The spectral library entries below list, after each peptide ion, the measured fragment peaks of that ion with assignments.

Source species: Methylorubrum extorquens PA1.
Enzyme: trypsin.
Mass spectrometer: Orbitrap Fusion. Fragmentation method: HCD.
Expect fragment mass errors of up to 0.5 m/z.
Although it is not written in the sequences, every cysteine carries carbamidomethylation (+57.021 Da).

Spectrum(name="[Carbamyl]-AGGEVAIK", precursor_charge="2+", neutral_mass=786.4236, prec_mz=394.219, data=[
    (115.2, 56, "b1"),
    (127.2, 10),
    (129.2, 69, "y1-H2O"),
    (130.2, 29),
    (136.2, 7),
    (141.1, 7),
    (143.2, 21),
    (144.2, 7),
    (147.2, 43, "y1"),
    (155.1, 8),
    (157.1, 13),
    (159.2, 9),
    (171.3, 13),
    (172.1, 7),
    (173.1, 20),
    (175.1, 20),
    (185.1, 9),
    (187.0, 20),
    (229.1, 13, "b3"),
    (239.2, 7),
    (242.0, 8, "y2-H2O"),
    (244.0, 27),
    (246.2, 8),
    (255.2, 7),
    (260.1, 42, "y2"),
    (284.0, 7),
    (286.1, 20),
    (287.2, 7),
    (297.1, 6),
    (299.3, 8),
    (312.0, 8),
    (313.2, 7),
    (315.2, 29),
    (327.3, 9),
    (331.2, 40, "y3"),
    (332.1, 8),
    (340.9, 9),
    (343.1, 16),
    (357.1, 25),
    (358.1, 13),
    (368.1, 9),
    (369.2, 14),
    (385.4, 11, "parent-H2O(2+)"),
    (386.2, 16),
    (390.3, 9),
    (398.0, 7),
    (414.1, 32),
    (415.1, 9),
    (416.2, 8),
    (430.2, 48, "y4"),
    (431.3, 12, "y4 13C"),
    (440.1, 7),
    (445.6, 8),
    (457.2, 8, "b5"),
    (461.4, 14),
    (499.4, 11),
    (527.3, 8),
    (541.2, 8),
    (559.4, 9, "y5"),
    (560.5, 10),
    (616.4, 46, "y6"),
    (617.3, 22, "y6 13C"),
    (673.5, 100, "y7"),
    (674.5, 36, "y7 13C")
])
Reliability: 0.85